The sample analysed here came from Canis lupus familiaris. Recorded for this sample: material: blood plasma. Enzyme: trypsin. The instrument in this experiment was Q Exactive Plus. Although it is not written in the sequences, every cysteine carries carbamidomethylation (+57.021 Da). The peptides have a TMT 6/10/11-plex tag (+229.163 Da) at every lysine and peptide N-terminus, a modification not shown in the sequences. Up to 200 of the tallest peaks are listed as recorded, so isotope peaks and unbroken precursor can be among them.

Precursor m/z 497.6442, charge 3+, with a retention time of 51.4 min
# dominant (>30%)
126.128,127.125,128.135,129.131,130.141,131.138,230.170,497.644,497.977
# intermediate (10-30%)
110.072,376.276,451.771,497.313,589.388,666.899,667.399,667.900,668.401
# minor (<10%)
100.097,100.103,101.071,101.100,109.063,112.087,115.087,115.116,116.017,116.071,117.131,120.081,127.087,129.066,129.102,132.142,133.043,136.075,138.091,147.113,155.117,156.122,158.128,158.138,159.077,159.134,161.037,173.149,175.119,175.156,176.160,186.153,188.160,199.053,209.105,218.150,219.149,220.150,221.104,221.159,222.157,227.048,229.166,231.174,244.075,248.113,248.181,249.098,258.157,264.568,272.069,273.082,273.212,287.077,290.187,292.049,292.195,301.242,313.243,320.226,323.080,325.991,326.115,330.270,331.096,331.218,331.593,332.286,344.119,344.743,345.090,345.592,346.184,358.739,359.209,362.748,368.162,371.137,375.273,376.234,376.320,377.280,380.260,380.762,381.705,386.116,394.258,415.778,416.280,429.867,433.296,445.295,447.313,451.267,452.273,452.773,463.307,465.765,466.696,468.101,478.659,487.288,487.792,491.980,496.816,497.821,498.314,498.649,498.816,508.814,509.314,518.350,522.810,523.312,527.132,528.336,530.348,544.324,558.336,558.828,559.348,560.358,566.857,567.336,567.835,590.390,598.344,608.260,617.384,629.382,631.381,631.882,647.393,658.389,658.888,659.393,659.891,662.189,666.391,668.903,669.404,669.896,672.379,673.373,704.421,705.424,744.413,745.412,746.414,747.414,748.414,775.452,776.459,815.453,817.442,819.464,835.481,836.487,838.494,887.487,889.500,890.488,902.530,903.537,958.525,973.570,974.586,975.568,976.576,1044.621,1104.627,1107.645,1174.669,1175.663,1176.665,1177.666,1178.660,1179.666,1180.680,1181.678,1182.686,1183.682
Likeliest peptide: EKADAAAK (confident)
PTMs: only the fixed ones
Formula: C57[13C]12H118N13[15N]3O19
Theoretical neutral mass: 1489.9073 Da
Precursor mass error: +2.3 ppm
Taxon: Canis lupus
Assigned peaks: 126.128 reporter ion, 127.125 reporter ion, 128.135 reporter ion, 129.131 reporter ion, 130.141 reporter ion, 131.138 reporter ion, 132.142 reporter ion M+1, 230.170 intact tag, 231.174 intact tag M+1, 331.218 a1, 358.739 b2^2+, 359.209 b1, 376.276 y1, 377.280 y1 M+1, 394.258 b3^2+, 447.313 y2, 451.771 b4^2+, 452.273 b4^2+ M+1, 452.773 b4^2+ M+2, 487.288 b5^2+, 487.792 b5^2+ M+1, 497.644 prec^3+, 497.977 prec^3+ M+1, 498.314 prec^3+ M+2, 498.649 prec^3+ M+3, 518.350 y3, 522.810 b6^2+, 523.312 b6^2+ M+1, 558.336 b7^2+, 566.857 y7^2+, 589.388 y4, 590.390 y4 M+1, 704.421 y5, 705.424 y5 M+1, 775.452 y6, 776.459 y6 M+1, 902.530 b4, 903.537 b4 M+1, 973.570 b5, 1044.621 b6